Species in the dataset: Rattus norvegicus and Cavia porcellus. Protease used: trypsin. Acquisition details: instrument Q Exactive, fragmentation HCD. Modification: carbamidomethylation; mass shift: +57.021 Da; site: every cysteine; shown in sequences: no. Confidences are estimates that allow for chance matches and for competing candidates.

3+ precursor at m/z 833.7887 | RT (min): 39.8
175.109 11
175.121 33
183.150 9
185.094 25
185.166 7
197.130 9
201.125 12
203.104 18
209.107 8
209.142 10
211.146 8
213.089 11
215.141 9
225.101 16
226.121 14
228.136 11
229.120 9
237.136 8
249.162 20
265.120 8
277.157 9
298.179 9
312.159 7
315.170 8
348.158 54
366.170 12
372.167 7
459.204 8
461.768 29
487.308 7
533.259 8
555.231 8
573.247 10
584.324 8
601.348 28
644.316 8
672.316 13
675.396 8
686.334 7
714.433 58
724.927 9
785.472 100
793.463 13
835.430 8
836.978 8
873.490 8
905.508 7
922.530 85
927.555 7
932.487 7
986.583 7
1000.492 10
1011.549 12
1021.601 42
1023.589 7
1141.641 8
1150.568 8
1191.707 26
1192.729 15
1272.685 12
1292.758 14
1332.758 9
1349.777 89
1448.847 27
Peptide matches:
* TTYLNSFSHVGTGIVHAINNVVR: near certain
Monoisotopic mass: 2498.3030 Da
Precursor error: +16.5 ppm
Intensity explained: 76%
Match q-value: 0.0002
Protein match: Collagen alpha-2(VI) chain (Col6a2, A6JKC0)
Position in protein: 916-938
Precursor neutral mass: 2498.344 Da
Order not shown by the fragments: L4-F7, G13-I14, N20-V22
Peak annotations: 175.109 (a2), 175.121 (y1), 185.094 (b2-H2O), 203.104 (b2), 209.107 (int(HA)), 209.142 (int(HV-CO)), 225.101 (int(SH)), 228.136 (int(LN)), 237.136 (int(HV)), 249.162 (int(YL-CO)), 265.120 (int(TY)), 277.157 (int(YL)), 315.170 (int(LNS)), 348.158 (b3-H2O), 366.170 (b3), 459.204 (int(SFSH)), 461.768 (y8^2+), 487.308 (y4), 584.324 (y5-NH3), 601.348 (y5), 675.396 (y13^2+), 714.433 (y6), 724.927 (y14^2+), 785.472 (y7), 793.463 (y15^2+), 836.978 (y16^2+), 905.508 (y8-NH3), 922.530 (y8), 1021.601 (y9), 1150.568 (b10), 1191.707 (y11), 1292.758 (y12), 1332.758 (y13-NH3), 1349.777 (y13), 1448.847 (y14)